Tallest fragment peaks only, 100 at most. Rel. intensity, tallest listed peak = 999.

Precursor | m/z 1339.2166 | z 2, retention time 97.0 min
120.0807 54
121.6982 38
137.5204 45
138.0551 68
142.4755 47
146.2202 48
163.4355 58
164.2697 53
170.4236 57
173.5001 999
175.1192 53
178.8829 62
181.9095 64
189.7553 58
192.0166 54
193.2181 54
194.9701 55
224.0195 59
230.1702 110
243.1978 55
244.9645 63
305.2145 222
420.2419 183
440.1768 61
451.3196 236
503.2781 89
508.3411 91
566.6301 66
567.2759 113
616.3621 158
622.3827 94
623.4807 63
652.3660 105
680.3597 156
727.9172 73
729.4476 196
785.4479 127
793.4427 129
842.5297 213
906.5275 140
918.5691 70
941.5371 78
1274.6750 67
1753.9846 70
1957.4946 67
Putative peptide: [TMTpro]-DM[Oxidation]IILPEMVGSMVGVYNGK[TMTpro], probability 99%
Theoretical neutral mass: 2676.4186 Da | Precursor mass error: +0.0 ppm | Bonds covered: 10 of 18 | Taxon: Rattus norvegicus | Measured neutral mass: 2676.419 Da
Matched peaks: 451.3196 (y1), 508.3411 (y2), 622.3827 (y3), 785.4479 (y4), 941.5371 (y6), 420.2419 (b1), 567.2759 (b2), 680.3597 (b3), 793.4427 (b4), 906.5275 (b5), 503.2781 (b2-64), 616.3621 (b3-64), 729.4476 (b4-64), 842.5297 (b5-64), 652.3660 (a3), 305.2145 (tag ion)

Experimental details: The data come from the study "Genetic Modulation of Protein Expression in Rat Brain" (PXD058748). Sample origin: Rattus norvegicus. Sample details: material: whole brain. Proteins were subjected to digestion with trypsin. Spectra were recorded on Orbitrap Fusion using HCD fragmentation.